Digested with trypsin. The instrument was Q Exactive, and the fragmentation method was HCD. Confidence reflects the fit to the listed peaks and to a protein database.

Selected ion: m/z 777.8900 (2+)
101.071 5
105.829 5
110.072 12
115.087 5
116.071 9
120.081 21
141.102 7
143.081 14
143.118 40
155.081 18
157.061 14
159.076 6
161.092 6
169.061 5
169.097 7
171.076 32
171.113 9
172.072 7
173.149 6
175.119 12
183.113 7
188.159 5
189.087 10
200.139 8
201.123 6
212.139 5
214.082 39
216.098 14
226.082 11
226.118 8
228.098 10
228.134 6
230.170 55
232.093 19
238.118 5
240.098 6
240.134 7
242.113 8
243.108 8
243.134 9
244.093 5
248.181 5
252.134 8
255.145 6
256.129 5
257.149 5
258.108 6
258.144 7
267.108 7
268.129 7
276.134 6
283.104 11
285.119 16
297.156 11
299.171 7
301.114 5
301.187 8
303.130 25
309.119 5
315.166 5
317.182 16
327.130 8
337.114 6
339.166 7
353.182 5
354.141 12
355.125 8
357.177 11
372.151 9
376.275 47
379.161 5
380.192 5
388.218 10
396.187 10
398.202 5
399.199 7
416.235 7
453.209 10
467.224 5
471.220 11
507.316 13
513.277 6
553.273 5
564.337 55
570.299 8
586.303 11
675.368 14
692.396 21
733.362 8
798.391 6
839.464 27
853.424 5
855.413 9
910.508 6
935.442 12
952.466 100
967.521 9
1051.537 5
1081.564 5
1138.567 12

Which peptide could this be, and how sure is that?
SSGIENGAFQGMK[TMT6plex] (0.99)

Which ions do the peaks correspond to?
Imm-Q = 101.071, Imm-F = 120.081, b2-H2O = 157.061, b3-H2O = 214.082, cleaved tag = 230.170, b3 = 232.093, int SGI-H2O = 240.134, int NGA = 243.108, int SGI = 258.144, int GAF = 276.134, int ENG-H2O = 283.104, int ENG = 301.114, int IEN-H2O = 339.166, int IEN = 357.177, int ENGA = 372.151, y1 = 376.275, y2 = 507.316, y3 = 564.337, y4-NH3 = 675.368, y4 = 692.396, y5 = 839.464, y6 = 910.508, y7 = 967.521, y8 = 1081.564

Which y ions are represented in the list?
y1, y2, y3, y4, y5, y6, y7 and y8.

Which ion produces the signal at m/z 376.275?
m/z 376.275, ion y1, the last residue (K), charge 1+.

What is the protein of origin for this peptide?
Decorin (DCN, P07585), residues 188 to 200.

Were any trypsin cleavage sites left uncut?
Count: 0.